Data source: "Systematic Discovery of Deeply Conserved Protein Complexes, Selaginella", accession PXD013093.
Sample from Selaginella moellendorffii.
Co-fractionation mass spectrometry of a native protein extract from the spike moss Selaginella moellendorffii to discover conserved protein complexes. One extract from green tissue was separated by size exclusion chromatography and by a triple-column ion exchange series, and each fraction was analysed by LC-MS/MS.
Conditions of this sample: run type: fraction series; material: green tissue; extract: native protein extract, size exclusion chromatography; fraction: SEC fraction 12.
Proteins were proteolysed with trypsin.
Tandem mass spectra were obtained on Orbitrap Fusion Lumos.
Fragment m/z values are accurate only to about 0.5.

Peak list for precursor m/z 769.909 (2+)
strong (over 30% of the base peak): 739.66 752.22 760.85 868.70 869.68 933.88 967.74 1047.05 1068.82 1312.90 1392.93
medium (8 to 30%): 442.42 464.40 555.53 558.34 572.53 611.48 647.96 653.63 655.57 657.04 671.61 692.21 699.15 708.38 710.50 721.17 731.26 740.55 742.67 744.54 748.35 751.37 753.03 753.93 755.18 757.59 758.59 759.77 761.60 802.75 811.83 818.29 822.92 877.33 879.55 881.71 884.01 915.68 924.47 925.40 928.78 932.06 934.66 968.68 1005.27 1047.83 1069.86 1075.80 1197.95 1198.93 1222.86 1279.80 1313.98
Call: IIDETVEQFFGLK 0.99
Calculated monoisotopic mass: 1537.8028 Da
Explained intensity: 51%
Backbone bonds with an ion: 11 of 12
Order not fixed by the main ion series: none
Explained peaks: 464.40 = y4 | 611.48 = y5 | 739.66 = y6 | 868.70 = y7 | 967.74 = y8 | 1068.82 = y9 | 1197.95 = y10 | 1312.90 = y11 | 657.04 = y11 2+ | 572.53 = b5 | 671.61 = b6 | 928.78 = b8 | 1075.80 = b9 | 1222.86 = b10 | 1279.80 = b11 | 1392.93 = b12 | 653.63 = b6-H2O | 760.85 = precursor-H2O 2+ | 740.55 = y6 isotope | 869.68 = y7 isotope | 968.68 = y8 isotope | 1069.86 = y9 isotope | 1198.93 = y10 isotope | 1313.98 = y11 isotope